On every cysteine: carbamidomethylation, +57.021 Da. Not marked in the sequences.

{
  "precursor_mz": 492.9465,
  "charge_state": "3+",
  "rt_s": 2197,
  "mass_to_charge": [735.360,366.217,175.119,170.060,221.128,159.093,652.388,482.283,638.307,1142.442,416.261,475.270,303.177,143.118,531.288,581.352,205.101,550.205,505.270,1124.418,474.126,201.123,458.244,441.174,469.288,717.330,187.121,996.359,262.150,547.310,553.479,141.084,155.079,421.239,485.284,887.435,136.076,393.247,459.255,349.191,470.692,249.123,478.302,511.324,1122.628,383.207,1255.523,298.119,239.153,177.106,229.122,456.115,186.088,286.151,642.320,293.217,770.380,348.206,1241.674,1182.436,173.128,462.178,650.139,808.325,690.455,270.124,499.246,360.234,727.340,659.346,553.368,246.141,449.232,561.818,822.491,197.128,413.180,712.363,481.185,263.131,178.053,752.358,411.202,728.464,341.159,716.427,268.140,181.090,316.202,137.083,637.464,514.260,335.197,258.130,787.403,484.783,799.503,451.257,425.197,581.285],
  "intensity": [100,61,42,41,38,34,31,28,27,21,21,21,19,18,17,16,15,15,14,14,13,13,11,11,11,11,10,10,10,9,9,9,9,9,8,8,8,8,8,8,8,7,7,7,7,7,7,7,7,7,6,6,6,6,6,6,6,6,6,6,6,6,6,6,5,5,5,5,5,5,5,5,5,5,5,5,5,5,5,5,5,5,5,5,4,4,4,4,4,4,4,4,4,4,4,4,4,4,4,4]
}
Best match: APSVVSNGIAVGLHR
ID confidence: almost certain, 99%
Mods: none
Formula: C64H109N21O19
Calculated mass: 1475.8209 Da
Observed mass: 1475.818 Da
Interpreted peaks: 175.12 -> y1, 482.28 -> y4, 561.82 -> y11++, 581.35 -> y5, 638.31 -> b7-NH3, 652.39 -> y6, 712.36 -> b8, 822.49 -> y8, 1122.63 -> y11

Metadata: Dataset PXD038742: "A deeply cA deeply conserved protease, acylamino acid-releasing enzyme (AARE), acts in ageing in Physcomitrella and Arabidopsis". The study examines the role of acylamino acid-releasing enzymes (AARE), proteases acting on oxidized proteins, in plant ageing in the moss Physcomitrella and in Arabidopsis. Proteomics here covers immunoprecipitations of Citrine-tagged PpAARE isoforms from Physcomitrella protonema to identify the tagged protein and its interaction partners, including other AARE isoforms. Experimental condition: organism: Physcomitrella patens. Protein digestion was performed with trypsin. Instrument used: Q Exactive.